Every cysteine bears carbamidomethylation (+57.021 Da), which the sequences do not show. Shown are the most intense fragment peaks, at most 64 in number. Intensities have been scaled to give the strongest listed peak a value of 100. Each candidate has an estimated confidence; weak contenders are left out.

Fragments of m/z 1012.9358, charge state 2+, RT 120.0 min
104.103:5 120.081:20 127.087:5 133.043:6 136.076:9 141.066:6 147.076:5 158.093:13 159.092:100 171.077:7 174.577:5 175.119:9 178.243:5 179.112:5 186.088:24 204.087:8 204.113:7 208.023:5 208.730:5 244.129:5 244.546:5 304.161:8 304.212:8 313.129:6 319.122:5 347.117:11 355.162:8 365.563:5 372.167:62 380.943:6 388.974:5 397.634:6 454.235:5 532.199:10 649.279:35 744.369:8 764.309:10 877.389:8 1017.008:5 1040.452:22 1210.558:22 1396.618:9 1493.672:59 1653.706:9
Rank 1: NAWCPADAVYLDSEEER (0.99)
Mods: only the fixed ones | Calculated mass: 2023.8582 Da | Precursor mass error: -0.6 ppm | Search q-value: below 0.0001 | Organism: Homo sapiens | Neutral mass: 2023.857 Da | Peptide ends: one end was not made by the enzyme | Residues the ladder does not order: N1-A2, A6-D7, A8-V9, S13-E15
Fragment assignments: C(cam) immonium 133.04, Y immonium 136.08, a_2 158.09, W immonium 159.09, y_1 175.12, b_2 186.09, y_2 304.16, internal WC-CO 319.12, internal WC 347.12, internal PADA 355.16, b_3 372.17, b_4 532.20, y_5 649.28, y_6 764.31, y_7 877.39, y_8 1040.45, y_10 1210.56, y_12 1396.62, y_13 1493.67, y_14 1653.71

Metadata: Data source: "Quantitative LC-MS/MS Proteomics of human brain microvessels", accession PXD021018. This one is from Homo sapiens. Experimental condition: material: brain microvessels; extract: tryptic peptides (FASP). The digestion used trypsin. The spectra come from Q Exactive HF, and fragmentation was by HCD.